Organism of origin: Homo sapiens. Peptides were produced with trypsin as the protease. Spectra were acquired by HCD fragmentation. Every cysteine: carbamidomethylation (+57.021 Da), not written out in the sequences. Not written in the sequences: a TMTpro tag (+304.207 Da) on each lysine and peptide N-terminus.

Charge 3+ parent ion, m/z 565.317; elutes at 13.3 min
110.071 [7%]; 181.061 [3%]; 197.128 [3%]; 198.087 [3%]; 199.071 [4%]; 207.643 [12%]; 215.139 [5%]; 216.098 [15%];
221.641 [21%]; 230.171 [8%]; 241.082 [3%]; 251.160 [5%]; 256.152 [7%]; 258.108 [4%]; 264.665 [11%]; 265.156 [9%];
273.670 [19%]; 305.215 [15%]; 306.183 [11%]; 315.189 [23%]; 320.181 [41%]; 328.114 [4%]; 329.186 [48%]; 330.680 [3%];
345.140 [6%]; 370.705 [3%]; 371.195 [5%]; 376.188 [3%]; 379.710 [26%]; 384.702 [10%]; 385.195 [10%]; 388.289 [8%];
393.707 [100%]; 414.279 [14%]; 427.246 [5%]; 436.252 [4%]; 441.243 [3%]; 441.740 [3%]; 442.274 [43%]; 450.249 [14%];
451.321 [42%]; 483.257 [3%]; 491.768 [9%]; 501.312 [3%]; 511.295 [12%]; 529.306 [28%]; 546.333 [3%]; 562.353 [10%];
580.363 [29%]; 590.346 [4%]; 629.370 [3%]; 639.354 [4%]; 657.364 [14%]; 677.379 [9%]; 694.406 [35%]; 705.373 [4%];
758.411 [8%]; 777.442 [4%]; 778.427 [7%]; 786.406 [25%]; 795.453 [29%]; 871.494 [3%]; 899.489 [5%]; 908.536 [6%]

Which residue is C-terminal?
The residue is lysine (K).

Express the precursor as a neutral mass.
Subtract 1.00728 from the m/z and multiply the result by 3: 1692.929 Da.

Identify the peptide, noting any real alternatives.
HSQELTNEK
Est. probability: 99%

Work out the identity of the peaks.
110.071 imm H, 197.128 internal LT-18, 198.087 internal SQ-18, 215.139 internal LT, 216.098 internal SQ, 221.641 b1^2, 256.152 b2-18^2, 258.108 internal QE, 265.156 b2^2, 305.215 tag ion, 320.181 b3-18^2, 329.186 b3^2, 345.140 internal SQE, 371.195 internal QEL, 384.702 b4-18^2, 385.195 b4-17^2, 393.707 b4^2, 414.279 a1, 441.243 b5-18^2, 441.740 b5-17^2, 442.274 b1, 450.249 b5^2, 451.321 y1, 491.768 b6-18^2, 501.312 a2, 511.295 b2-18, 529.306 b2, 562.353 y2-18, 580.363 y2, 629.370 a3, 639.354 b3-18, 657.364 b3, 677.379 y3-17, 694.406 y3, 758.411 a4, 777.442 y4-18, 778.427 y4-17, 786.406 b4, 795.453 y4, 871.494 a5, 899.489 b5, 908.536 y5